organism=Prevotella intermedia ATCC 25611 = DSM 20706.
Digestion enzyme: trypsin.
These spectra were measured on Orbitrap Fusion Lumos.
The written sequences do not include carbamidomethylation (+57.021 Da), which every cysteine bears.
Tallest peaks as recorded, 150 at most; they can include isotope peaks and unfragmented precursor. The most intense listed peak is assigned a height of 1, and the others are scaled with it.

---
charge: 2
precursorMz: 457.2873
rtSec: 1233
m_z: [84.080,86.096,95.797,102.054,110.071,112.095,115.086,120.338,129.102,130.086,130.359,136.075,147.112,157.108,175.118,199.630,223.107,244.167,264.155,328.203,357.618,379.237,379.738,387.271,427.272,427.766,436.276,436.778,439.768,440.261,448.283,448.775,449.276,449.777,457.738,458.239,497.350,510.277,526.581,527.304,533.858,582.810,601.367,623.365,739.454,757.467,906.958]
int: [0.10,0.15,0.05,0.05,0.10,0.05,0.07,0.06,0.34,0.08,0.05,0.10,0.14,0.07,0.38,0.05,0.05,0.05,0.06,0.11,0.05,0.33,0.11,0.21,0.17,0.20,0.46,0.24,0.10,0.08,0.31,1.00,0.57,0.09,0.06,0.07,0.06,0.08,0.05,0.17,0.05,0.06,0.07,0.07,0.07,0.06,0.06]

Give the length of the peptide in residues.
The peptide is 7 residues long.

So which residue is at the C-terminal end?
It is arginine (R).

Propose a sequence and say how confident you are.
RRVDLVR (prob. 0.90)

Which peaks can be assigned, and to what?
  448.775 precursor-NH3 2+
  449.276 precursor-NH3 2+ isotope
  175.118 y1
  379.237 y6 2+
  448.283 precursor-H2O 2+
  387.271 y3
  527.304 b4
  86.096 imm(L/I)
  379.738 y6 2+ isotope
  449.777 precursor-NH3 2+ 2nd isotope
  510.277 b4-NH3
  601.367 y5
  157.108 y1-H2O
  623.365 b5-NH3
  739.454 b6
  757.467 y6
  264.155 b4 2+

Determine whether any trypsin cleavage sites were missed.
2 found, after R1 and R2.

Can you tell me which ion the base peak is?
Peak m/z 448.775 -> precursor-NH3 2+: the whole peptide after loss of ammonia.

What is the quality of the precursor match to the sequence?
Computed m/z 457.2881, giving -1.8 ppm error.

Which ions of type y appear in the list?
y1, y3, y5 and y6.